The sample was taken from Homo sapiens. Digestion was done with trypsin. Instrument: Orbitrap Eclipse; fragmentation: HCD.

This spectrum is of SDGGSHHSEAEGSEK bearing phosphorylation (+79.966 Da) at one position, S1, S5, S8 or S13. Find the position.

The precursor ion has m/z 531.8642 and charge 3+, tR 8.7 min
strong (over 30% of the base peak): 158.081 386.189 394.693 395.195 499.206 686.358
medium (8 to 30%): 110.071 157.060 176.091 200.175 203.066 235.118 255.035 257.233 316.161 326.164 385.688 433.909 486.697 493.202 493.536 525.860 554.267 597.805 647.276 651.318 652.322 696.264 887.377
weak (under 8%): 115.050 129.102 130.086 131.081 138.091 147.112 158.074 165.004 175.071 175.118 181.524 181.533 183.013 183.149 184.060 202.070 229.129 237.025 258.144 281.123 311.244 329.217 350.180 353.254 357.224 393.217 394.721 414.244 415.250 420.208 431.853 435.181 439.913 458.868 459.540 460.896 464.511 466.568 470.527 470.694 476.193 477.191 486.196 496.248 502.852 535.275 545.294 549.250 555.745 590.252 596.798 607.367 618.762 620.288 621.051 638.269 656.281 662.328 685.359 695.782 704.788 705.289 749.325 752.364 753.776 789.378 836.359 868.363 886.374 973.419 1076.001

S5 fits y10++ at 555.745, y8 at 836.359 and y9 at 973.419; the alternative, S8, fails to. A fit to b2 at 203.066, y13++ at 696.264 and y14++ at 753.776 is obtained with S5 and not with S1. y4 at 420.208, y6 at 620.288 and y8 at 836.359 will fit S5 but will not fit S13. Site = S5; peptide = SDGGS(ph)HHSEAEGSEK.

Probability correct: 0.99
Annotation:
  147.112 y1 +K
  420.208 y4 +GSE
  549.250 y5 +E
  620.288 y6 +A
  749.325 y7 +E
  836.359 y8 +S
  973.419 y9 +H
  555.745 y10++ +H
  696.264 y13++ +GGS(ph)
  464.511 y13+++
  753.776 y14++ +D
  502.852 y14+++
  203.066 b2 +SD
  129.102 y1-H2O
  130.086 y1-NH3
  258.144 y2-H2O
  590.252 y11-H3PO4++
  618.762 y12-H3PO4++
  647.276 y13-H3PO4++
  704.788 y14-H3PO4++
  175.071 a2
  499.206 precursor-H3PO4+++
  525.860 precursor-H2O+++
  110.071 immonium H
  705.289 y14-H3PO4++ iso1